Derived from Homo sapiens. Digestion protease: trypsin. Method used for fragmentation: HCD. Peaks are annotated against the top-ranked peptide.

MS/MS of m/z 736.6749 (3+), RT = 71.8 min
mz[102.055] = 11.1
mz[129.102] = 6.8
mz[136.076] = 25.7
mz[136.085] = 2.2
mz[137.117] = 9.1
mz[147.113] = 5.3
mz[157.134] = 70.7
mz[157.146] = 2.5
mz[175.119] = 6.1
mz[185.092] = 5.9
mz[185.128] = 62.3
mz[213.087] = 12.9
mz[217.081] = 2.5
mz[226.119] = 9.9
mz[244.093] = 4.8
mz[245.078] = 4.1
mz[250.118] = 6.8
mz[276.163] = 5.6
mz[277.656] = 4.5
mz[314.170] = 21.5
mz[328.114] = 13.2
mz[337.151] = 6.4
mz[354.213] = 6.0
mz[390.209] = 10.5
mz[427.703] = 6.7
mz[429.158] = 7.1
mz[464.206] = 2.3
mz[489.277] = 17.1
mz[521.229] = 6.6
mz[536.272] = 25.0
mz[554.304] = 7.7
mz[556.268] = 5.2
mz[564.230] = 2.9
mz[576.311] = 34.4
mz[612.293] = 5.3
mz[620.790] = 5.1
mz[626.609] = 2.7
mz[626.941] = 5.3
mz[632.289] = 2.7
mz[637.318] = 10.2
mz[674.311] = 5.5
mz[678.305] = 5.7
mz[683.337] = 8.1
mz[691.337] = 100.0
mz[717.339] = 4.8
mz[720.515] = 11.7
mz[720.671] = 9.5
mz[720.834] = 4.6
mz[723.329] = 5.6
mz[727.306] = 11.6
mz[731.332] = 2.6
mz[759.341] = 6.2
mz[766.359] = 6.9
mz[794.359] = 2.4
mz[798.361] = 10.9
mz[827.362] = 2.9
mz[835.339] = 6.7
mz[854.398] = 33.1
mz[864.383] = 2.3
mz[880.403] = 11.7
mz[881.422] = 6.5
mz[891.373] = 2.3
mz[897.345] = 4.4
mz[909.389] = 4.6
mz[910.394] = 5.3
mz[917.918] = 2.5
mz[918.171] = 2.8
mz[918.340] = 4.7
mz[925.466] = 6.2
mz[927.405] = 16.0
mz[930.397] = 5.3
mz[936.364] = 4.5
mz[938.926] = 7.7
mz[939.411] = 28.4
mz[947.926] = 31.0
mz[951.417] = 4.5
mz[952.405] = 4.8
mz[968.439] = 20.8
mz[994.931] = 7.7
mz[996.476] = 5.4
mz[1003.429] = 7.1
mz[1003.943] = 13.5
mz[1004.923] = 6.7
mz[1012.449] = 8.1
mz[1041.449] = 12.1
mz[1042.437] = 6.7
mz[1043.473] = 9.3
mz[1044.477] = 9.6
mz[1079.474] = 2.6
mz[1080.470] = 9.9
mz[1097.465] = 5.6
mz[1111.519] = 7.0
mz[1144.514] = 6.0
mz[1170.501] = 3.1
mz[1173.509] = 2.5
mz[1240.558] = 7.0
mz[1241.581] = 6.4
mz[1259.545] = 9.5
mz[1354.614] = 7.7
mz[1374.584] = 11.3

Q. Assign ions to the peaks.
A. y_1 +R at 175.119; y_2 +T at 276.163; y_3 +N at 390.209; y_4 +V at 489.277; y_5 +S at 576.311; y_6 +N[Deamidated] at 691.337; y_7 +Y at 854.398; y_7++ at 427.703; y_8 +N at 968.439; y_16++ at 947.926; y_16+++ at 632.289; y_17++ +E at 1012.449; b_2 +AI at 185.128; b_3 +E at 314.170; b_8 at 925.466; b_10 +AD at 1111.519; b_10++ at 556.268; b_11 +E at 1240.558; b_11++ at 620.790; b_12 +N at 1354.614; b_13++ +Y at 759.341; y_6-NH3 at 674.311; y_8-NH3 at 951.417; y_9-H2O at 1079.474; y_9-NH3 at 1080.470; y_16-H2O++ at 938.926; y_16-NH3++ at 939.411; y_17-H2O++ at 1003.429; y_17-NH3++ at 1003.943; a_2 at 157.134; DE-CO internal at 217.081; PQ internal at 226.119; EN internal at 244.093; DE internal at 245.078; PQK internal at 354.213; PQKEEA internal at 683.337; E immonium at 102.055; Y immonium at 136.076

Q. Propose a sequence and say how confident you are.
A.
* AIEPQKEEADENYN[Deamidated]SVNTR	99%